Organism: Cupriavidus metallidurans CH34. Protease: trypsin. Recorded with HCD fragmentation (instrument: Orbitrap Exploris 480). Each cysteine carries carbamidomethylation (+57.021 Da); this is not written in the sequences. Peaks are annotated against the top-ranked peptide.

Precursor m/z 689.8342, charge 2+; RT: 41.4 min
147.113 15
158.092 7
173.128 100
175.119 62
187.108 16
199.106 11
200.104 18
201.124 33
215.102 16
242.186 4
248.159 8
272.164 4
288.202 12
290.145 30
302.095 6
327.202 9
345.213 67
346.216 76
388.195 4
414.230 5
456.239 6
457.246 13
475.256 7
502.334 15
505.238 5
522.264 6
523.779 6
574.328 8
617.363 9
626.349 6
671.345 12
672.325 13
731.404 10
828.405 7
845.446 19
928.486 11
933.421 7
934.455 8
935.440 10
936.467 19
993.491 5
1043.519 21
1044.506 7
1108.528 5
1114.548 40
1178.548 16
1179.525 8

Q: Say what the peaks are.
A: y1 = 175.119, y2 = 288.202, y4 = 502.334, y5 = 617.363, y6 = 731.404, y7 = 845.446, y10 = 1178.548, b2 = 201.124, b3 = 272.164, y1-NH3 = 158.092, y8-CH4SO = 928.486, y10-CH4SO = 1114.548, a2 = 173.128

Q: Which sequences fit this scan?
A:
1. TVADM[+15.9949]NNDTILR (99%)

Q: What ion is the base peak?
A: What appears at m/z 173.128 is a2, namely the first 2 residues (TV), charge 1+, minus CO.

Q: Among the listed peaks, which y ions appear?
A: y1, y2, y4, y5, y6, y7 and y10.

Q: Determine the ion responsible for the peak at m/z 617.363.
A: The peak at m/z 617.363 is the ion y5, which here means the last 5 residues (DTILR), charge 1+.